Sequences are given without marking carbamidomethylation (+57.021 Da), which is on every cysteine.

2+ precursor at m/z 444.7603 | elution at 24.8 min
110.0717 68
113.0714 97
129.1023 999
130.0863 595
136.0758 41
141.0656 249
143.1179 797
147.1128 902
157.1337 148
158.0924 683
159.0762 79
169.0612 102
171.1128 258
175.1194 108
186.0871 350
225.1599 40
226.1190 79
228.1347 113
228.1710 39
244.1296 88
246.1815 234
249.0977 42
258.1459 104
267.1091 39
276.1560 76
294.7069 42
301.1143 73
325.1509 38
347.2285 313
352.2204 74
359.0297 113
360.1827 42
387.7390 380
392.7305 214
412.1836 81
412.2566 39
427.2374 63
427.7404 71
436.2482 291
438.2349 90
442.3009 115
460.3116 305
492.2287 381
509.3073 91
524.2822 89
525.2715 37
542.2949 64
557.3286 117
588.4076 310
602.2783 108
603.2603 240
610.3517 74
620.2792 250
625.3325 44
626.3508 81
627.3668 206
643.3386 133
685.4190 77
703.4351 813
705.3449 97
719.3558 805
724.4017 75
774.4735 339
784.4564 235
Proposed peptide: NADKLTVK
Est. probability: 99%
Next best: none close
Monoisotopic mass: 887.5076 Da
Intensity explained: 57%
From protein: HEAT repeat-containing protein 1 (HEATR1, Q9H583)
Measured neutral mass: 887.506 Da
Ion assignments: y1-18 129.1023 | y1 147.1128 | y6 703.4351 | a2 158.0924 | y1-17 130.0863 | y7^2 387.7390 | b2 186.0871 | y7 774.4735 | y3 347.2285 | y5 588.4076 | y4 460.3116 | parent-17^2 436.2482 | y2 246.1815 | b6 643.3386 | y4-18 442.3009 | b2-17 169.0612 | b5-18 524.2822 | internal DK 244.1296 | b4-17 412.1836 | y6-18 685.4190 | b7-18 724.4017 | y6^2 352.2204 | b3 301.1143 | b5 542.2949 | b6-18 625.3325 | y5^2 294.7069 | y2-18 228.1710 | b5-17 525.2715

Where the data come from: Material from Homo sapiens was analysed. Peptides were produced with trypsin as the protease. Fragmentation was carried out by HCD.